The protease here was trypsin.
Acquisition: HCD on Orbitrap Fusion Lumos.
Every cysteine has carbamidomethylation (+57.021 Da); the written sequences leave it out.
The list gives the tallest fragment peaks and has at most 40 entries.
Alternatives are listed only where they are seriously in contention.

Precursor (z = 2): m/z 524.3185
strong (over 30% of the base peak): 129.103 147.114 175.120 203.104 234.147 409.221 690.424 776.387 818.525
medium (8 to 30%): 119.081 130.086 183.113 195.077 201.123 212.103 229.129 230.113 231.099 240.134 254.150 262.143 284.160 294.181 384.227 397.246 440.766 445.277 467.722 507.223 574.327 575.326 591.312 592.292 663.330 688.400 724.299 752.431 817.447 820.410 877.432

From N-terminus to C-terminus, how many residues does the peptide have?
9 amino acid residues.

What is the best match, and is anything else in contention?
TQKPSVLFK [good, 95%]

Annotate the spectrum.
129.103 y1-H2O, 690.424 y6, 818.525 y7, 147.114 y1, 230.113 b2, 130.086 y1-NH3, 294.181 y2, 397.246 internal-PSVL, 284.160 internal-PSV, 212.103 b2-H2O

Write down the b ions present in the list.
b2.

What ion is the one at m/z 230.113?
The ion b2 gives the peak at m/z 230.113; it corresponds to the first 2 residues (TQ), charge 1+.

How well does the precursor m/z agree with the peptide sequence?
The computed m/z is 524.3135; the error is therefore +9.6 ppm.

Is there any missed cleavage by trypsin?
None.